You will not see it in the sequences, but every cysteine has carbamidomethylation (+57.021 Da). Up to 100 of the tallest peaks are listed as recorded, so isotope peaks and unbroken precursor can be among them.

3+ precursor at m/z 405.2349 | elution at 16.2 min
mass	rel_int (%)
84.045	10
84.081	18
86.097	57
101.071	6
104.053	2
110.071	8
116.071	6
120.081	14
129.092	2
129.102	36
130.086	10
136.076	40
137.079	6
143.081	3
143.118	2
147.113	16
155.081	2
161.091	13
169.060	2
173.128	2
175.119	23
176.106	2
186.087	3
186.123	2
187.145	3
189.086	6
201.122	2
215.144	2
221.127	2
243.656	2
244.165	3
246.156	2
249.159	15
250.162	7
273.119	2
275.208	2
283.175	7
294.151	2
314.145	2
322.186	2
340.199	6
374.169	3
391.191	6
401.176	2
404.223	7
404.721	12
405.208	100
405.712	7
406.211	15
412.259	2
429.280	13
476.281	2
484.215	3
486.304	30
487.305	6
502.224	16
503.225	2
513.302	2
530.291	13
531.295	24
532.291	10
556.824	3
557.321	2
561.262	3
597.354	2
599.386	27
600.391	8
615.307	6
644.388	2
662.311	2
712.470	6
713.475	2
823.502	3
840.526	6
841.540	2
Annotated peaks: 84.045: immonium Q-NH3, 84.081: immonium K-NH3, 86.097: immonium L/I, 101.071: immonium Q, 129.102: y1-H2O, 130.086: y1-NH3, 147.113: y1, 155.081: internal GP, 161.091: a2, 186.087: internal GQ, 186.123: internal GK, 189.086: b2, 215.144: y4++, 243.656: y5++, 273.119: internal SGQ, 275.208: y2, 283.175: internal PGK, 314.145: internal GQQ, 340.199: internal GPGK, 374.169: b4, 401.176: internal SGQQ, 412.259: y4-NH3, 429.280: y4, 476.281: y9-NH3++, 484.215: b5-H2O, 486.304: y5, 487.305: y5 isotope, 502.224: b5, 503.225: b5 isotope, 513.302: y10++, 556.824: y11++, 557.321: y11++ isotope, 599.386: y6, 600.391: y6 isotope, 615.307: b6, 712.470: y7, 713.475: y7 isotope, 823.502: y8-NH3, 840.526: y8
Best match: TSGQQILGPGKK (confident)
Modified residues: none | Theoretical neutral mass: 1212.6826 Da | Mass error: +0.2 ppm | Intensity explained: 50% | Bond coverage: 9 of 11 | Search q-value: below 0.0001 | Order taken from the database: G3-Q4, P9-G10

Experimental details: The analysed material came from Nasonia vitripennis. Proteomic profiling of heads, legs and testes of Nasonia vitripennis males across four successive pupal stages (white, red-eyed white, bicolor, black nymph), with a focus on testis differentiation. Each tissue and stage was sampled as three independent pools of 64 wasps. Enzymatic digestion was performed using trypsin. Acquired on Q Exactive HF.